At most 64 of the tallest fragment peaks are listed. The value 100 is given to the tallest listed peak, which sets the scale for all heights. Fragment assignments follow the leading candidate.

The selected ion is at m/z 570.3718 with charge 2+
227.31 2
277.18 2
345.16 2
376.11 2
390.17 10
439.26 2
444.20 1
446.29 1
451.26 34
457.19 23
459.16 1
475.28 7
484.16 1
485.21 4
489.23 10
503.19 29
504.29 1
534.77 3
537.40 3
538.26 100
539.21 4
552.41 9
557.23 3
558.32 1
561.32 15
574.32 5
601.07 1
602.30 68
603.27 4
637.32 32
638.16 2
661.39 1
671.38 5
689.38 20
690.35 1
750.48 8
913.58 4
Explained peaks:
- y2, 538.26
- b5, 602.30
- y1, 451.26
- y3, 637.32
- b4, 503.19
- y5^2, 457.19
- b6, 689.38
- p-H2O^2, 561.32
- b3, 390.17
- y4, 750.48
- a4, 475.28
- a5, 574.32
- b6-H2O, 671.38
- b5 isotope, 603.27
- y2 isotope, 539.21
- y5, 913.58
- b4-H2O, 485.21
- y3 isotope, 638.16
- b6 isotope, 690.35
- b4 isotope, 504.29
Possible identities:
- LIYLVSK[TMTpro] - 98%
Modified residues: a TMTpro tag on K7 | Chemical formula: C49[13C]7H95N9[15N]2O13 | Precursor error: +0.4 ppm | Intensity explained: 89% | Bond coverage: 5 of 6 | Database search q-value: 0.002 | Neutral mass: 1138.729 Da | Order taken from the database: none

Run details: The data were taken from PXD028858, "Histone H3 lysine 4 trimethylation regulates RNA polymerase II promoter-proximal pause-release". The analysed material came from Mus musculus. Proteolysis was carried out with trypsin. These are CID spectra acquired on Orbitrap Fusion Lumos. MS2 resolution: low (0.5 m/z tolerance).